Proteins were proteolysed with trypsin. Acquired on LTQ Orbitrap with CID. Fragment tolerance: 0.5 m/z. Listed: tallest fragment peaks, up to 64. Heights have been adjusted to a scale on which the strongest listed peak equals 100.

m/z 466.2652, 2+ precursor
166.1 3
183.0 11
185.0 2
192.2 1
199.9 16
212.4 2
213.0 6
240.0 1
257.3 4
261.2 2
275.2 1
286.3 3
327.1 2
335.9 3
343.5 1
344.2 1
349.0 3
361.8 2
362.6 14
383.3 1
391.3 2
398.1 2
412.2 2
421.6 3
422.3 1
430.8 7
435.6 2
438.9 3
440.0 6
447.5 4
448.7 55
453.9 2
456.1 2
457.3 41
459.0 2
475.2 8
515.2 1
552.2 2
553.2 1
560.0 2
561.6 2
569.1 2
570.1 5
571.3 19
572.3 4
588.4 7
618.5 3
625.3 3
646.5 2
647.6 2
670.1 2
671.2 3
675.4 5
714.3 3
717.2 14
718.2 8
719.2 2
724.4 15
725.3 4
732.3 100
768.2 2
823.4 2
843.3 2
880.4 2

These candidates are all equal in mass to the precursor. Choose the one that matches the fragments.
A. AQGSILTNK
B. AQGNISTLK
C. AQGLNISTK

(A)

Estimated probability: 85%
Other possibilities: AQGSLLTNK (15%)
What each peak is under the best match: y7+ 732.3; precursor-H2O++ 457.3; y5-NH3+ 571.3; b2+ 199.9; b2-NH3+ 183.0; y4+ 475.2; y8++ 430.8; y5+ 588.4; y6+ 675.4; y5-NH3+ M+1 572.3; b7+ 671.2; y7-H2O+ 714.3; y2+ 261.2; b4-NH3+ 327.1